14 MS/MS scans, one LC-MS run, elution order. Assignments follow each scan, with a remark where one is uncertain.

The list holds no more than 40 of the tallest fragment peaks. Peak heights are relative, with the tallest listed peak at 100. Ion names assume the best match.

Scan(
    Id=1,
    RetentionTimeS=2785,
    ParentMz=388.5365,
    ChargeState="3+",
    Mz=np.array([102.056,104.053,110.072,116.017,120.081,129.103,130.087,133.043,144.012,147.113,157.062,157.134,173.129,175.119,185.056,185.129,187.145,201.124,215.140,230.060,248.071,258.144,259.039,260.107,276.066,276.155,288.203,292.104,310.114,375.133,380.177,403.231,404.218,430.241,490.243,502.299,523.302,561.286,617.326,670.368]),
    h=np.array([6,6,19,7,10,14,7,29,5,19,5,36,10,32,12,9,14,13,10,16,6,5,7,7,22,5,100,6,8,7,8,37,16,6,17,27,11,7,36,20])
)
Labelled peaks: 175.119 = y1+ +R | 523.302 = y3+ +YK[Carbamidomethyl] | 670.368 = y4+ +F | 404.218 = y5++ +H | 490.243 = y7++ +GD | 185.129 = b2+ +AI | 157.134 = a2+ | 310.114 = int. GDH | 110.072 = immonium H | 120.081 = immonium F
Top hit: AIGDHFYK[Carbamidomethyl]R
Chance of being right: 0.75
Other possibilities: none close

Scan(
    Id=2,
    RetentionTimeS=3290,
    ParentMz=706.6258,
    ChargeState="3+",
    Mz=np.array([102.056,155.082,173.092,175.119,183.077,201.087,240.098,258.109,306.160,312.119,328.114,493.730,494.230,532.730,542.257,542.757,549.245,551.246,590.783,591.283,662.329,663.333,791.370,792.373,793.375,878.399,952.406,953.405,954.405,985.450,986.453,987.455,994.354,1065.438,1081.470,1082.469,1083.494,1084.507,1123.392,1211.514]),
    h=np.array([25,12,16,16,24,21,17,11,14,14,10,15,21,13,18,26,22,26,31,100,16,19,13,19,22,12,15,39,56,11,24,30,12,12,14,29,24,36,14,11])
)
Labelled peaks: 994.354 = y8+ | 1123.392 = y9+ +E | 591.283 = b6-H2O+ | 662.329 = b7-H2O+ | 791.370 = b8-H2O+ | 878.399 = b9-H2O+ | 102.056 = immonium E
Top hit: THSPVSAESVEDDEDEDEK
Chance of being right: 0.60
Other possibilities: none close

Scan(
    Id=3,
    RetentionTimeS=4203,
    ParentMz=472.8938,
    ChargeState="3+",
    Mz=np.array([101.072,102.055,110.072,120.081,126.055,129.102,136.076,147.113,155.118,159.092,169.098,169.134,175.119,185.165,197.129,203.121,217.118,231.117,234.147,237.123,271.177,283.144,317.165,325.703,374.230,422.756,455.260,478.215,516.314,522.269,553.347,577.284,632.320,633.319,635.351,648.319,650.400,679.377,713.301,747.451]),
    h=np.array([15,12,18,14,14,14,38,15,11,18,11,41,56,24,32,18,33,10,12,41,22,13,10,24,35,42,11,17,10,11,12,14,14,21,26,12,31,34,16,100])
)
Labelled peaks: 147.113 = y1+ +K | 234.147 = y2+ +S | 478.215 = y4+ +DE | 577.284 = y5+ +V | 648.319 = y6+ +A | 129.102 = y1-H2O+ | 217.118 = y2-NH3+ | 101.072 = immonium Q | 102.055 = immonium E
Top hit: NDPALQEAVDESK isolated at M+1
Chance of being right: 0.90
Other possibilities: none close

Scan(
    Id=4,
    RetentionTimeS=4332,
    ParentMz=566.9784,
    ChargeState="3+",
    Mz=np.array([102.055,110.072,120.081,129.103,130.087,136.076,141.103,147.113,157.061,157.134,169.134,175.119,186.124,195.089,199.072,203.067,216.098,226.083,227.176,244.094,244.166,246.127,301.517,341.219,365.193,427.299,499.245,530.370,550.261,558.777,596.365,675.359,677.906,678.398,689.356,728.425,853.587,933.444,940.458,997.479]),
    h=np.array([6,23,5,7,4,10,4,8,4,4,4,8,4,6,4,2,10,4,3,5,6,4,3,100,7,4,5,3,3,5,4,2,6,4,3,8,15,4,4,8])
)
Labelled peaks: 147.113 = y1+ +K | 530.370 = y4+ +VK[Carbamidomethyl]V | 853.587 = y7+ +PLL | 427.299 = y7++ | 596.365 = y10++ +NSH | 677.906 = y11++ +Y | 728.425 = y12++ +T | 244.094 = b2+ +NE | 129.103 = y1-H2O+ | 130.087 = y1-NH3+ | 226.083 = b2-H2O+ | 216.098 = a2+ | 102.055 = immonium E | 110.072 = immonium H | 136.076 = immonium Y
Top hit: NETYNSHPLLVK[Carbamidomethyl]VK
Chance of being right: 0.40
Other possibilities: none close

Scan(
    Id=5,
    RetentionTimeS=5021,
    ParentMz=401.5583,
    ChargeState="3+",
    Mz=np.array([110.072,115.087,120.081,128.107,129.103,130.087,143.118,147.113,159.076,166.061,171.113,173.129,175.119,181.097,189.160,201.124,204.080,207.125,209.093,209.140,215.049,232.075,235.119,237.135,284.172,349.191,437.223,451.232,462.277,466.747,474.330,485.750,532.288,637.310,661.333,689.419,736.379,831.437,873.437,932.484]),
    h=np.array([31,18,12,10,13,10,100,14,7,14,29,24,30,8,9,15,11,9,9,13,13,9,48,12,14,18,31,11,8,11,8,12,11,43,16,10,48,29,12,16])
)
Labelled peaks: 147.113 = y1+ +K | 284.172 = y2+ +H | 532.288 = y4+ +TF | 661.333 = y5+ +E | 831.437 = y7+ +GL | 932.484 = y8+ +T | 466.747 = y8++ | 171.113 = b2+ +AV | 129.103 = y1-H2O+ | 130.087 = y1-NH3+ | 143.118 = a2+ | 110.072 = immonium H | 120.081 = immonium F
Top hit: AVVTGLETFHK isolated at M+1
Chance of being right: 0.99
Other possibilities: none close

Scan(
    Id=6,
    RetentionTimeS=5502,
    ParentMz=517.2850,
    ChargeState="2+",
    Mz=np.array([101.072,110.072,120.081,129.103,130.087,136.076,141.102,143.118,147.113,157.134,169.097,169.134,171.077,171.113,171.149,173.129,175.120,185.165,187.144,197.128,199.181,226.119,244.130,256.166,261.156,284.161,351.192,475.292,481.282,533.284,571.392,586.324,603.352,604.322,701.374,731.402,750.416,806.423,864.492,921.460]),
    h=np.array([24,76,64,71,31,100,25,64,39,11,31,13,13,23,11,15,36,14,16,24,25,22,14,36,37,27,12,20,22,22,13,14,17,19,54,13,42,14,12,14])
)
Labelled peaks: 147.113 = y1+ +K | 261.156 = y2+ +N | 475.292 = y4+ +TI | 603.352 = y5+ +Q | 750.416 = y6+ +F | 171.077 = b2+ +ST[Dehydrated] | 284.161 = b3+ +L | 129.103 = y1-H2O+ | 130.087 = y1-NH3+ | 244.130 = y2-NH3+ | 586.324 = y5-NH3+ | 256.166 = a3+ | 101.072 = immonium Q | 120.081 = immonium F
Top hit: ST[Dehydrated]LFQTINK
Chance of being right: 0.50
Other possibilities: S[Dehydrated]TLFQTINK - 0.40
Too few site-determining ions to place the modification firmly.

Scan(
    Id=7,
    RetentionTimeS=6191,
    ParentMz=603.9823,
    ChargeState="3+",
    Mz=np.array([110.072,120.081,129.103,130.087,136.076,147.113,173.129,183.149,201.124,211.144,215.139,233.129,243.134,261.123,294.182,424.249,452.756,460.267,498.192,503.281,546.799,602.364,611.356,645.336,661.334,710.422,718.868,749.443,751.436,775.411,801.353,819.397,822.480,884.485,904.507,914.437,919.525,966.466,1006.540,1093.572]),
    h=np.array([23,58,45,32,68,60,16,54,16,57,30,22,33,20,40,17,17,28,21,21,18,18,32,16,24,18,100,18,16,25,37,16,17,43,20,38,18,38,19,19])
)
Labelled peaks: 147.113 = y1+ +K | 718.868 = y11++ | 775.411 = y12++ +L | 261.123 = b2+ +YP | 129.103 = y1-H2O+ | 130.087 = y1-NH3+ | 661.334 = y10-H2O++ | 233.129 = a2+ | 110.072 = immonium H | 136.076 = immonium Y
Top hit: YPLPENWLHK[Carbamidomethyl]EAQK
Chance of being right: 0.20
Other possibilities: YPLPENWLH[Carbamidomethyl]KEAQK - 0.10
Too few site-determining ions to place the modification firmly.

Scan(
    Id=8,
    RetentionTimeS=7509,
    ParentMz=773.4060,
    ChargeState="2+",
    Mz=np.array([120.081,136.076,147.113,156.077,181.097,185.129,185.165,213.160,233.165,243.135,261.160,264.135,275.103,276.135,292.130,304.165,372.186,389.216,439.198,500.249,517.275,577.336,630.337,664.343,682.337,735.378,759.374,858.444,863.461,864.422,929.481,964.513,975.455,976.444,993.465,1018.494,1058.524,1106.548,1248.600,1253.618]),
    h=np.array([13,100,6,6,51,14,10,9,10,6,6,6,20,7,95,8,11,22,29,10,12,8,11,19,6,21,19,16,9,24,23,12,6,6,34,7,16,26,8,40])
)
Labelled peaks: 630.337 = y5+ | 759.374 = y6+ +E | 858.444 = y7+ +V | 929.481 = y8+ +A | 1058.524 = y9+ +E | 1248.600 = y10+ +W[Trp->Kynurenin] | 185.129 = b2+ +AL
Top hit: ALLW[Trp->Kynurenin]EAVEAQQQR
Chance of being right: 0.40
Other possibilities: none close

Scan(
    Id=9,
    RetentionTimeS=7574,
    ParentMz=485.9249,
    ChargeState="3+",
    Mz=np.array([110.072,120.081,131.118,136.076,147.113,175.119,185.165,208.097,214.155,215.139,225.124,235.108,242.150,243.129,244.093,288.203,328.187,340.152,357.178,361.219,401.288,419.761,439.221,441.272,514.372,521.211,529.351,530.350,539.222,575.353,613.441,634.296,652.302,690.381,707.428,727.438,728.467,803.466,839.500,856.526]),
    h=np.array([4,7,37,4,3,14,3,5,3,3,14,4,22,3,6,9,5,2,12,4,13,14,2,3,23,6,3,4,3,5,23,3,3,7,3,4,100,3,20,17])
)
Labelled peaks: 175.119 = y1+ +R | 361.219 = y3+ +VS | 575.353 = y5+ +TL | 690.381 = y6+ +D | 803.466 = y7+ +L | 539.222 = b5+ | 652.302 = b6+ +I | 521.211 = b5-H2O+ | 634.296 = b6-H2O+ | 110.072 = immonium H
Top hit: HDNATILDTLVSR isolated at M+1
Chance of being right: 0.90
Other possibilities: none close

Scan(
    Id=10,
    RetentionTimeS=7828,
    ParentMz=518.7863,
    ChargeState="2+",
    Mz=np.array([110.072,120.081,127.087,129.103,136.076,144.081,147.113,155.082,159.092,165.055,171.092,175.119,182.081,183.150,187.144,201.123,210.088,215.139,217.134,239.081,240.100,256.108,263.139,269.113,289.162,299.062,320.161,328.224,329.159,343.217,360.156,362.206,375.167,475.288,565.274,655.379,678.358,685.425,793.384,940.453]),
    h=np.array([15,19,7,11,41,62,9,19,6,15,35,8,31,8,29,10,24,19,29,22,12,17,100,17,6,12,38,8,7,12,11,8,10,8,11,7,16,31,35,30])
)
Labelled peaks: 182.081 = y1+ +Y | 269.113 = y2+ +S | 215.139 = b2+ +TL | 328.224 = b3+ +I | 655.379 = b6+ +VNN | 187.144 = a2+ | 136.076 = immonium Y
Top hit: TLIVNNLSY
Chance of being right: 0.85
Other possibilities: none close

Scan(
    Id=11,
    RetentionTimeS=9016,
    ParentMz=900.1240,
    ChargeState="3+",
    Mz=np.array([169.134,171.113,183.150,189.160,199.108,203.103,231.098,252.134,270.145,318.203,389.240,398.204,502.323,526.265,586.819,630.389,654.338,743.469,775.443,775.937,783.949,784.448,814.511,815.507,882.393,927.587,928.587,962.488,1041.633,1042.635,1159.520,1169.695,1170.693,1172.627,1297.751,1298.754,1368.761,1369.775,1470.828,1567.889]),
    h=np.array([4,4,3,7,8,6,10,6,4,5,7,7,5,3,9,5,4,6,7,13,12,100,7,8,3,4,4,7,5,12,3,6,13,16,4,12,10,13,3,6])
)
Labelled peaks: 962.488 = y10+ | 1172.627 = y12+ +PL | 586.819 = y12++ | 1368.761 = y14+ +PV | 1159.520 = b11+ | 1369.775 = y14+ isotope
Top hit: LSDALGTDEEQVAPVPLSATEASAGIR isolated at M+1
Chance of being right: 0.60
Other possibilities: none close

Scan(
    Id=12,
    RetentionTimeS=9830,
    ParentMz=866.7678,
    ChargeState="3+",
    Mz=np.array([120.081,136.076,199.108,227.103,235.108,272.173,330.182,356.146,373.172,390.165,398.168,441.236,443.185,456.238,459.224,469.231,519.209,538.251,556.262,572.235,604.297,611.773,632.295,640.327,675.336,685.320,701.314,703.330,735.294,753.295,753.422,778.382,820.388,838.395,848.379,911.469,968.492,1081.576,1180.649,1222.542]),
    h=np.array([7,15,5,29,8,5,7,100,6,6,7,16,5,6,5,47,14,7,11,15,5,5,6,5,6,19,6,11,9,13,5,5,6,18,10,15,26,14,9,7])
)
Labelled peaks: 272.173 = y2+ +PR | 911.469 = y8+ | 456.238 = y8++ | 968.492 = y9+ +G | 1081.576 = y10+ +L | 1180.649 = y11+ +V | 778.382 = b6+ | 1222.542 = b10+ | 136.076 = immonium Y
Top hit: YLC[Carbamidomethyl]DLIESNNPVVLGPNNSNLPR
Chance of being right: 0.90
Other possibilities: none close

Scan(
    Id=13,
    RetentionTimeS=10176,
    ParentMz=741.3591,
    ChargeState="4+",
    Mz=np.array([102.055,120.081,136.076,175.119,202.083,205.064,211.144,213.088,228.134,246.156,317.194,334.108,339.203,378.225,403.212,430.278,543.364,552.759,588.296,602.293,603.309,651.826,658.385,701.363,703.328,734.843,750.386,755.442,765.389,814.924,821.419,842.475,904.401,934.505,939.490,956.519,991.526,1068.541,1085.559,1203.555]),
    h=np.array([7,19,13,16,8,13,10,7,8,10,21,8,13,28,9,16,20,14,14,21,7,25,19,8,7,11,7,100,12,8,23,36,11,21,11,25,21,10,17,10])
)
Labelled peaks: 175.119 = y1+ +R | 403.212 = y3+ +PM | 588.296 = y5+ +GQ | 703.328 = y6+ +N[Deamidated] | 904.401 = y8+ +SN | 552.759 = b11++ | 602.293 = b12++ +V | 651.826 = b13++ +V | 701.363 = b14++ +V | 765.389 = b15++ +Q | 814.924 = b16++ +V | 102.055 = immonium E
Top hit: HVDAHATLSDGVVVQVMGELSNN[Deamidated]GQPMR
Chance of being right: 0.90
Other possibilities: none close

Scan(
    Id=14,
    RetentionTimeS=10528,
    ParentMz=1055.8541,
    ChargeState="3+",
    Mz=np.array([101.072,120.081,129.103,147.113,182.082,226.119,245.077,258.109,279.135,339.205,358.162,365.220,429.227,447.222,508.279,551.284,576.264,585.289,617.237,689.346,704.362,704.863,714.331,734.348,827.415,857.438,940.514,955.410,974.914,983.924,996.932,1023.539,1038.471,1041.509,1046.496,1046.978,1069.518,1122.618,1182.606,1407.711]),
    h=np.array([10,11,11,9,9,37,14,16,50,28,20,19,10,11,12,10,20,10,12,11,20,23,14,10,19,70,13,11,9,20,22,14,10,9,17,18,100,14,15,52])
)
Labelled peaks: 147.113 = y1+ +K | 447.222 = y4+ +DQG | 576.264 = y5+ +E | 689.346 = y6+ +I | 857.438 = y8+ +PA | 429.227 = y8++ | 1069.518 = y10+ +PD | 1182.606 = y11+ +L | 1407.711 = y13+ +PQ | 704.362 = y13++ | 245.077 = b2+ +ED | 358.162 = b3+ +L | 585.289 = b5+ +VQ | 714.331 = b6+ +E | 827.415 = b7+ +L | 129.103 = y1-H2O+ | 1023.539 = b9-H2O+ | 1122.618 = b10-H2O+ | 226.119 = int. PQ | 258.109 = int. QE | 339.205 = int. PQL | 551.284 = int. PQLPD | 101.072 = immonium Q | 704.863 = y13++ isotope
Top hit: EDLVQELLTVMNNQEPQLPDPAIEDQGK isolated at M+2
Chance of being right: 0.85
Other possibilities: EDLVQELLTVMNN[Deamidated]QEPQLPDPAIEDQGK isolated at M+1 - 0.05; EDLVQELLTVMN[Deamidated]NQEPQLPDPAIEDQGK isolated at M+1 - 0.05
The 1 Da shift has two readings: isotope or deamidation.

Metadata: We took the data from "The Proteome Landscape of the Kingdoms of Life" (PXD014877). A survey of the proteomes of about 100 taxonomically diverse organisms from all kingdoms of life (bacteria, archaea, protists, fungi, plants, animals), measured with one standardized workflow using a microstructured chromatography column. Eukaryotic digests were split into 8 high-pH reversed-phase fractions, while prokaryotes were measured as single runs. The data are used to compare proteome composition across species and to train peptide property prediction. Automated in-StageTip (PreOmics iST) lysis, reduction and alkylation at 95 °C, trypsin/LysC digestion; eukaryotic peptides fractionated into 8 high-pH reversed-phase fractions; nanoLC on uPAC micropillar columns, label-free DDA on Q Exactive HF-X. Protein cleavage by trypsin. Precursor fragmentation: HCD.